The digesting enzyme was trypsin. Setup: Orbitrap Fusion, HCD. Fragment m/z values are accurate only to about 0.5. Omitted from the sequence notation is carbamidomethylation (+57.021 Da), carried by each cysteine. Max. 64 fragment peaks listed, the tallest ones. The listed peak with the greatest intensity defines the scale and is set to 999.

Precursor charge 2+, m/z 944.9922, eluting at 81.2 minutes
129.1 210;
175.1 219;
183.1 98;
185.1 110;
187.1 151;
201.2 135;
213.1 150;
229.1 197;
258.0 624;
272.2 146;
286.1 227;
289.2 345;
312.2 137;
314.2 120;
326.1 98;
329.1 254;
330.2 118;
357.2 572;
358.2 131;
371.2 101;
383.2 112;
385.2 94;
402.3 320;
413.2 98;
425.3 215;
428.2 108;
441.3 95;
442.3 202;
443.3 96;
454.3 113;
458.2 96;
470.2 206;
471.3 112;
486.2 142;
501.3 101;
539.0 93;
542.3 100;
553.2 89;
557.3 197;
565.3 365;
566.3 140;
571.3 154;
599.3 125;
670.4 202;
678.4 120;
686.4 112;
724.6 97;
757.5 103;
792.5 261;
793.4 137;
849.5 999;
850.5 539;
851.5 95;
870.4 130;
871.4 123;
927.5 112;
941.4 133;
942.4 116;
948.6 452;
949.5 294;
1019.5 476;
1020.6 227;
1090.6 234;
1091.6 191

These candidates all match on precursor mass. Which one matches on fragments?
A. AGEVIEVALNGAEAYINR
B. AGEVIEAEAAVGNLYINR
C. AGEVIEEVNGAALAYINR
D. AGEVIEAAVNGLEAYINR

Best fit: B
b and y ions that find a matching peak: 9 for A, 18 for B, 11 for C and 10 for D.

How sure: 99%
Peak identities: 129.1 (b(2)); 175.1 (y(1)); 258.0 (b(3)); 289.2 (y(2)); 329.1 (a(4)); 357.2 (b(4)); 358.2 (b(4)+i); 385.2 (y(3)-NH3); 402.3 (y(3)); 442.3 (a(5)); 470.2 (b(5)); 565.3 (y(4)); 566.3 (y(4)+i); 571.3 (a(6)); 599.3 (b(6)); 670.4 (b(7)); 678.4 (y(5)); 792.5 (y(6)); 793.4 (y(6)+i); 849.5 (y(7)); 850.5 (y(7)+i); 870.4 (b(9)); 941.4 (b(10)); 948.6 (y(8)); 949.5 (y(8)+i); 1019.5 (y(9)); 1020.6 (y(9)+i); 1090.6 (y(10)); 1091.6 (y(10)+i)